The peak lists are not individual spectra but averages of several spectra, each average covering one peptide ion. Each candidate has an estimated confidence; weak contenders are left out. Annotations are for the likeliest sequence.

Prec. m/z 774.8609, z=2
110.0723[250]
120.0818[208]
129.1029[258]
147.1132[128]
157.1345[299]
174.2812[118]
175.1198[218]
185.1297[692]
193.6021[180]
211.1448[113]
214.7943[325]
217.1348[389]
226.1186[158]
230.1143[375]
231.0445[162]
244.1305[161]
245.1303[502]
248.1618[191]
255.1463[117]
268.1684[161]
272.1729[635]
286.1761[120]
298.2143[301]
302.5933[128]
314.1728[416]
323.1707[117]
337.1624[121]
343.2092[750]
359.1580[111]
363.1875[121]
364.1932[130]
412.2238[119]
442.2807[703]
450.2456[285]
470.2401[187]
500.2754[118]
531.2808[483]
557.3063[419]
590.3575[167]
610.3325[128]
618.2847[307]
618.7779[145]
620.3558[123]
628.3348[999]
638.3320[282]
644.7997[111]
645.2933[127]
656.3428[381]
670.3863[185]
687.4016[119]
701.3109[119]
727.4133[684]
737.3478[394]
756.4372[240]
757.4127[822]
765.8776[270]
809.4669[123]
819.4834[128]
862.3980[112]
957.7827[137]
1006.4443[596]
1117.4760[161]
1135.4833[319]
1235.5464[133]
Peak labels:
y1 175.12
y2 272.17
y3 343.21
y4 442.28
y5 557.31
y6 670.39
y7 727.41
y8 1135.48
b2 185.13
b3 286.18
y2-NH3 255.15
y8-H2O 1117.48
b3-H2O 268.17
a2 157.13
Sequence: LATQC(+305.07)GLDVAPR 0.99
PTMs: glutathionylation on C5
Molecular formula: C62H105N19O23S2
Theoretical neutral mass: 1547.7072 Da
Intensity explained: 31%
Cleavages seen: 10 of 11
Protein match: Nitrite reductase (NADH) large subunit (nirB, P08201)
Species: Escherichia coli
Residues whose order the peaks leave open: L1-A2

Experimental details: This one is from Escherichia coli. Ions fragmented via HCD.